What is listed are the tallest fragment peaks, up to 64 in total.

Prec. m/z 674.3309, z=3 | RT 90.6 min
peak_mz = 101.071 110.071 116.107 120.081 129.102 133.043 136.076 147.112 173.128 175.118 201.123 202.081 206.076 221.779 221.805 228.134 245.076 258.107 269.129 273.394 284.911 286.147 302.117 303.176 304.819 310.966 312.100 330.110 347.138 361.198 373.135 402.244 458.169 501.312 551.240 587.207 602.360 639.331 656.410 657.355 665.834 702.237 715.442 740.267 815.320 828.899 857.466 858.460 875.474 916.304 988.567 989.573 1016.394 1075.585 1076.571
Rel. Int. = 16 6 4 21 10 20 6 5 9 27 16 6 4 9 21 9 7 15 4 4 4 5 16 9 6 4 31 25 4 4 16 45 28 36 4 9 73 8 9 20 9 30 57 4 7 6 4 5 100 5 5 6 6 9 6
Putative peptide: C(cam)SVQEDINSLC(cam)LTVVQR
Estimated confidence: 99%
Molecular formula: C82H141N25O30S2
Matched intensity: 69%
Organism: Homo sapiens
Precursor neutral mass: 2019.971 Da
Order not shown by the fragments: C1-V3, Q4-N8
Ions assigned: 101.071 -> imm. Q | 133.043 -> a1 | 173.128 -> int. SL-CO | 175.118 -> y1 | 201.123 -> int. SL | 202.081 -> int. NS | 228.134 -> int. VQ | 245.076 -> int. ED | 258.107 -> int. QE | 286.147 -> y2-NH3 | 303.176 -> y2 | 347.138 -> b3 | 373.135 -> int. QED | 402.244 -> y3 | 458.169 -> b4-NH3 | 501.312 -> y4 | 587.207 -> b5-NH3 | 602.360 -> y5 | 702.237 -> b6-NH3 | 715.442 -> y6 | 815.320 -> b7-NH3 | 857.466 -> y7-H2O | 875.474 -> y7 | 988.567 -> y8 | 989.573 -> y8 13C | 1016.394 -> b9-NH3 | 1075.585 -> y9

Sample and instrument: The sample was prepared from Homo sapiens. Conditions of this sample: material: liver tissue; method: LC-MS/MS, Q Exactive HF. Precursors were fragmented using HCD.